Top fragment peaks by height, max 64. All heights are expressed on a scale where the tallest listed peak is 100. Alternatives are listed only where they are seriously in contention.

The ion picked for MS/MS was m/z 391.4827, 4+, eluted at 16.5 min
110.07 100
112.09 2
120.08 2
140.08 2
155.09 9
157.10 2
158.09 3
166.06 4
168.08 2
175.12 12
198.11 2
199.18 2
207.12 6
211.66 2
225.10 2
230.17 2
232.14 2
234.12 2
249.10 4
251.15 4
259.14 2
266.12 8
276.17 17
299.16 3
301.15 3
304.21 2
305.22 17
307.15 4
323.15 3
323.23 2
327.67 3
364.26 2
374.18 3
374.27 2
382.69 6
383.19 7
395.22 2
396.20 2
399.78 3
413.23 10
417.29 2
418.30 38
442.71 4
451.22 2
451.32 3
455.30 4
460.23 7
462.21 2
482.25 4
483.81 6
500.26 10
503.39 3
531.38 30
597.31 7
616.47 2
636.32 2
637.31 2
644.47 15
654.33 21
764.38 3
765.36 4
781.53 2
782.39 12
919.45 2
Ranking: {"[+304.2071]-LLIHQGPSHTR": "firm"}
Modifications: a TMTpro tag on the N-terminus
Chemical formula: C63[13C]7H116N20[15N]2O18
Calculated monoisotopic mass: 1561.9013 Da
Precursor mass error: +0.2 ppm
Explained intensity: 86%
Backbone bonds with an ion: 10 of 10
Source protein: Ankyrin repeat and SAM domain-containing protein 1A (ANKS1A, Q92625)
Taxon: Homo sapiens
Identified fragments: 175.12 (y1), 276.17 (y2), 413.23 (y3), 207.12 (y3^2+), 500.26 (y4), 597.31 (y5), 299.16 (y5^2+), 654.33 (y6), 327.67 (y6^2+), 782.39 (y7), 919.45 (y8), 460.23 (y8^2+), 307.15 (y8^3+), 418.30 (b1), 531.38 (b2), 644.47 (b3), 781.53 (b4), 455.30 (b5^2+), 483.81 (b6^2+), 158.09 (y1-NH3), 259.14 (y2-NH3), 395.22 (y3-H2O), 396.20 (y3-NH3), 198.11 (y3-H2O^2+), 482.25 (y4-H2O), 636.32 (y6-H2O), 637.31 (y6-NH3), 764.38 (y7-H2O), 765.36 (y7-NH3), 382.69 (y7-H2O^2+), 383.19 (y7-NH3^2+), 451.22 (y8-H2O^2+), 503.39 (a2), 616.47 (a3), 225.10 (int(SH)), 251.15 (int(IH)), 266.12 (int(HQ)), 323.15 (int(HQG)), 110.07 (immonium H), 112.09 (immonium R-NH3), 305.22 (cleaved tag)

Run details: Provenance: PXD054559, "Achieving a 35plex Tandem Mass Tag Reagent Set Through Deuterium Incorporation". The sample derives from Homo sapiens. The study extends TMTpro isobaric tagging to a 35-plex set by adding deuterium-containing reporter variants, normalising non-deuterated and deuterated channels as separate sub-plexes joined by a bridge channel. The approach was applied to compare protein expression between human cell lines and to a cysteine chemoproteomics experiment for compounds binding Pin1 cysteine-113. Conditions of this sample: material: cells. Digestion was done with trypsin. Peptides were fragmented with HCD.